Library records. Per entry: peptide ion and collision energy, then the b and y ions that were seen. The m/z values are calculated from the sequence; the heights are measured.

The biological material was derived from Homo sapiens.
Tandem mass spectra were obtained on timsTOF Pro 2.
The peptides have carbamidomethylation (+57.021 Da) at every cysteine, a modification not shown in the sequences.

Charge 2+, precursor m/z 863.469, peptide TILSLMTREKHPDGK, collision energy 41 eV
416.214; 52.2 <y4>
553.273; 37.8 <y5>
681.368; 100.0 <y6>
810.410; 49.6 <y7>
916.528; 65.8 <b8>
1045.571; 91.9 <b9>
1173.666; 9.0 <b10>
1198.600; 52.2 <y10>
1310.725; 85.6 <b11>

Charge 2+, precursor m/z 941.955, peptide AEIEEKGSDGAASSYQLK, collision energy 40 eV
388.255; 100.0 <y3>
551.319; 64.4 <y4>
572.256; 63.2 <b5>
725.383; 33.3 <y6>
924.479; 77.0 <y9>
959.432; 93.1 <b9>

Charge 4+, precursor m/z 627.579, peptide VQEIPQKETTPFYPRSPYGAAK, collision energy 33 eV
357.177; 45.9 <b3>
470.261; 41.8 <b4>
473.759; 29.4 <y9++>
509.272; 15.9 <y5>
555.291; 65.9 <y10++>
567.314; 64.7 <b5>
577.806; 75.9 <b10++>
606.325; 41.2 <y6>
628.825; 67.6 <y11++>
677.351; 92.3 <y12++>
699.867; 84.7 <b12++>
727.875; 61.8 <y13++>
778.399; 39.4 <y14++>
823.467; 79.4 <b7>
842.920; 72.9 <y15++>
849.458; 76.5 <y8>
906.968; 100.0 <y16++>
907.975; 76.5 <b15++>
946.510; 40.0 <y9>
970.997; 50.6 <y17++>
1019.523; 74.7 <y18++>
1109.574; 37.1 <y10>
1154.605; 22.9 <b10>
1353.695; 46.5 <y12>

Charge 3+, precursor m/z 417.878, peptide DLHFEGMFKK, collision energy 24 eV
366.177; 40.1 <b3>
370.194; 40.9 <y6++>
512.258; 100.0 <y8++>
553.260; 46.4 <b9++>
553.317; 29.8 <y4>
610.338; 26.6 <y5>
699.310; 23.8 <b6>

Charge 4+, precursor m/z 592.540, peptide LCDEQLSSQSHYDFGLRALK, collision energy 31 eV
274.122; 34.4 <b2>
389.149; 15.1 <b3>
402.758; 15.3 <y7++>
487.335; 11.6 <y4>
518.192; 18.5 <b4>
541.803; 21.6 <y9++>
600.419; 15.6 <y5>
610.333; 31.7 <y10++>
646.250; 10.9 <b5>
653.849; 22.7 <y11++>
657.441; 12.8 <y6>
717.878; 16.4 <y12++>
759.334; 22.7 <b6>
761.394; 35.5 <y13++>
804.509; 13.5 <y7>
804.910; 100.0 <y14++>
861.452; 46.8 <y15++>
919.536; 22.7 <y8>
925.481; 18.5 <y16++>
933.398; 12.0 <b8>
990.003; 12.2 <y17++>
1047.516; 19.8 <y18++>
1082.599; 16.2 <y9>
1306.690; 7.1 <y11>

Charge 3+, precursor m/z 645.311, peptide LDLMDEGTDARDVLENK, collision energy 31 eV
229.118; 33.7 <b2>
342.202; 52.9 <b3>
390.198; 23.5 <y3>
472.762; 58.4 <y8++>
473.243; 38.0 <b4>
503.282; 32.2 <y4>
530.275; 57.7 <y9++>
588.270; 28.2 <b5>
602.351; 18.8 <y5>
609.310; 100.0 <y11++>
673.831; 53.3 <y12++>
717.312; 29.8 <b6>
717.378; 82.0 <y6>
731.344; 70.2 <y13++>
796.865; 56.1 <y14++>
853.407; 36.9 <y15++>
910.920; 36.5 <y16++>
944.516; 24.7 <y8>
1332.574; 15.3 <b12>

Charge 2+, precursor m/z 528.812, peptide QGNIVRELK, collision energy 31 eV
260.197; 34.7 <y2>
300.130; 43.3 <b3>
389.239; 21.0 <y3>
413.214; 29.0 <b4>
512.283; 54.8 <b5>
545.341; 40.5 <y4>
644.409; 72.0 <y5>
668.384; 15.3 <b6>
757.493; 100.0 <y6>
797.426; 21.3 <b7>
871.536; 79.0 <y7>
910.510; 16.9 <b8>
928.557; 41.4 <y8>

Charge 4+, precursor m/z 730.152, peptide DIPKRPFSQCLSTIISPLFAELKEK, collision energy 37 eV
404.250; 54.3 <y3>
432.745; 60.2 <y7++>
471.264; 90.3 <b8++>
517.334; 39.8 <y4>
537.813; 67.2 <y9++>
581.329; 93.0 <y10++>
610.367; 29.6 <b5>
615.308; 65.6 <b10++>
637.871; 64.0 <y11++>
646.377; 50.0 <y5>
671.850; 40.3 <b11++>
715.366; 79.6 <b12++>
717.414; 55.9 <y6>
765.890; 100.0 <b13++>
788.453; 44.6 <y14++>
822.432; 51.1 <b14++>
844.995; 59.7 <y15++>
854.488; 34.9 <b7>
864.483; 88.7 <y7>
878.974; 37.1 <b15++>
922.490; 28.0 <b16++>
925.011; 66.7 <y16++>
977.567; 64.0 <y8>
1027.559; 52.7 <b18++>
1069.579; 12.4 <b9>
1074.619; 66.7 <y9>
1161.651; 38.2 <y10>
1274.735; 37.1 <y11>
1530.773; 12.4 <b13>

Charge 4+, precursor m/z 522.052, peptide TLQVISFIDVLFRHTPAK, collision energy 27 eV
315.203; 94.4 <y3>
343.198; 78.7 <b3>
592.333; 88.9 <y10++>
648.875; 95.4 <y11++>
765.925; 100.0 <y13++>
789.451; 94.4 <b7>

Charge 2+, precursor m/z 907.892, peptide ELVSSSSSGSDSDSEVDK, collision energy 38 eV
262.140; 78.5 <y2>
342.202; 73.8 <b3>
361.208; 46.3 <y3>
429.234; 59.7 <b4>
516.266; 63.8 <b5>
577.283; 53.0 <y5>
603.298; 40.9 <b6>
690.330; 30.2 <b7>
692.310; 100.0 <y6>
777.362; 56.4 <b8>
779.342; 50.3 <y7>
834.384; 58.4 <b9>
894.369; 46.3 <y8>
921.416; 23.5 <b10>
981.401; 40.3 <y9>
1036.443; 59.7 <b11>
1038.422; 65.1 <y10>
1125.454; 51.0 <y11>
1212.486; 36.9 <y12>
1238.502; 14.1 <b13>
1299.518; 60.4 <y13>
1473.582; 42.3 <y15>
1553.645; 47.0 <b16>
1572.651; 6.7 <y16>

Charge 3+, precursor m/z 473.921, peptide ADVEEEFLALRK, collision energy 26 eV
303.214; 27.3 <y2>
374.247; 44.4 <y6++>
416.298; 38.4 <y3>
487.335; 89.4 <y4>
503.290; 53.2 <y8++>
544.225; 39.4 <b5>
567.811; 81.9 <y9++>
600.419; 62.5 <y5>
617.346; 100.0 <y10++>
674.859; 85.6 <y11++>
747.488; 53.7 <y6>
876.530; 26.9 <y7>
1005.573; 75.0 <y8>
1134.615; 33.8 <y9>

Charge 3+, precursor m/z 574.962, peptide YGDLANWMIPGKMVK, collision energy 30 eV
246.181; 22.4 <y2>
330.199; 31.7 <y6++>
336.119; 51.6 <b3>
377.222; 20.3 <y3>
386.741; 40.6 <y7++>
452.261; 15.7 <y8++>
520.240; 35.9 <b5>
545.301; 33.8 <y9++>
562.338; 17.8 <y5>
602.323; 38.1 <y10++>
634.283; 33.1 <b6>
637.841; 29.5 <y11++>
659.391; 100.0 <y6>
694.383; 35.2 <y12++>
751.897; 59.4 <y13++>
772.475; 43.8 <y7>
780.407; 46.3 <y14++>
820.362; 30.2 <b7>
903.515; 52.0 <y8>
951.403; 42.0 <b8>
1064.487; 18.5 <b9>
1203.638; 3.6 <y10>

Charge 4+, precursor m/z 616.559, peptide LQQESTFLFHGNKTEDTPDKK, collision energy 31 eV
242.150; 33.2 <b2>
275.208; 53.8 <y2>
352.185; 50.4 <y6++>
370.208; 30.9 <b3>
390.235; 29.4 <y3>
467.230; 37.4 <y8++>
487.287; 49.6 <y4>
499.251; 37.0 <b4>
586.283; 61.1 <b5>
588.335; 23.3 <y5>
616.810; 79.8 <y11++>
685.339; 58.8 <y12++>
687.331; 59.9 <b6>
703.362; 39.7 <y6>
758.873; 100.0 <y13++>
815.415; 66.4 <y14++>
816.412; 42.0 <b14++>
832.405; 18.3 <y7>
834.399; 30.9 <b7>
880.934; 36.3 <b15++>
888.949; 10.3 <y15++>
933.452; 24.4 <y8>
939.473; 17.6 <y16++>
947.483; 34.4 <b8>
982.989; 35.1 <y17++>
1047.510; 36.6 <y18++>
1095.011; 39.7 <b19++>
1232.612; 36.3 <y11>
1402.675; 15.6 <b12>